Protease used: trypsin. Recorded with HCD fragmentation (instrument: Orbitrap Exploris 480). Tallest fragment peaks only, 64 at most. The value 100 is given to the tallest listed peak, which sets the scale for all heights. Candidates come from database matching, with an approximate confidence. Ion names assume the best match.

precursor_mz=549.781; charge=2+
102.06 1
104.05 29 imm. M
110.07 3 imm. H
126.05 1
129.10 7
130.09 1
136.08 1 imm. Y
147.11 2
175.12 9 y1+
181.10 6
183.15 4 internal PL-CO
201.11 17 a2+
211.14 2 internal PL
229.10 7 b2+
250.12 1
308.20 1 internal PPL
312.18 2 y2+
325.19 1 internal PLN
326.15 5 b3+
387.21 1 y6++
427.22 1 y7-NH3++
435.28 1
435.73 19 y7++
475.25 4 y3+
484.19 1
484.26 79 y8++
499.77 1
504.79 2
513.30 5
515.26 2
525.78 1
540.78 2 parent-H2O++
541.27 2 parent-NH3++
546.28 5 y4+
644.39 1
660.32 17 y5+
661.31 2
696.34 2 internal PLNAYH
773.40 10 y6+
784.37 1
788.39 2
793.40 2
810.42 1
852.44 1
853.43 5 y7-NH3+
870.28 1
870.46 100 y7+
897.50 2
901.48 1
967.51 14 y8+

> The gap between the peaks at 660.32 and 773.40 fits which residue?
Observed difference: 113.08. Matching residue: leucine or isoleucine (L/I). Residue mass: 113.08.

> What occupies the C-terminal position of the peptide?
It is arginine (R).

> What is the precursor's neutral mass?
A neutral mass of 1097.547 Da follows from (m/z − 1.00728) × 2.

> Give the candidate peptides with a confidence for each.
MPPLNAYHR
Confidence: 0.99
Close rivals: none